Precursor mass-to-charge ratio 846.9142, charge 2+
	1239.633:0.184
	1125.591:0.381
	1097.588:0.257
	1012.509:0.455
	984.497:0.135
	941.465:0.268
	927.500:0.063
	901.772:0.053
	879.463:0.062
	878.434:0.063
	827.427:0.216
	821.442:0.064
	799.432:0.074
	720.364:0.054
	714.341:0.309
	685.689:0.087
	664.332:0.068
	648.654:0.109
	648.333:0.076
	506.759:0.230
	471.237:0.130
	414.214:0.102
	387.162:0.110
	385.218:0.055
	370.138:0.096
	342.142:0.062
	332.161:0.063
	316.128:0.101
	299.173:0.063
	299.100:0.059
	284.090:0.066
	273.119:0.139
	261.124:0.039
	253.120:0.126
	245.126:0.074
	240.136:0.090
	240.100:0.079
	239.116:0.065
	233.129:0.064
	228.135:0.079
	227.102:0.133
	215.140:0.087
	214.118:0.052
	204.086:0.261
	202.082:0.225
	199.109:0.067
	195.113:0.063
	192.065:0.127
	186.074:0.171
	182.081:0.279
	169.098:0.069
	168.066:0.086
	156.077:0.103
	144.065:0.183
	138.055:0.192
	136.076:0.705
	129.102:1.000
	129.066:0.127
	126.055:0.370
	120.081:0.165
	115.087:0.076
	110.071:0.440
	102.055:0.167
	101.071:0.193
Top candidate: RLDEAEINAINSGGAY - firm
Modified residues: none
Elemental formula: C71H113N21O27
Precursor error: +1.4 ppm
Intensity explained: 43%
Protein match: Uncharacterized protein LOC113468189 (LOC113468189, A0A3Q0IWZ0)
Residues: 64-79
Taxon: Diaphorina citri
Order not fixed by the main ion series: R1-D3, E4-E6, S12-G14
Annotated peaks: 102.055 Imm-E; 136.076 Imm-Y; 182.081 y1; 202.082 int(SGG); 253.120 y2; 273.119 int(SGGA); 299.173 int(INA); 316.128 int(NSGG); 385.218 b3; 471.237 b8++; 506.759 b9++; 714.341 b6; 799.432 a7; 827.427 b7; 941.465 b8; 1012.509 b9; 1097.588 a10; 1125.591 b10; 1239.633 b11

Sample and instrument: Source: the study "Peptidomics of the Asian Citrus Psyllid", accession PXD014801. Sampled organism(s): Diaphorina citri. Keep in mind that nobody digested this sample with a protease before measuring it. Tandem mass spectra were obtained on Orbitrap Fusion Lumos.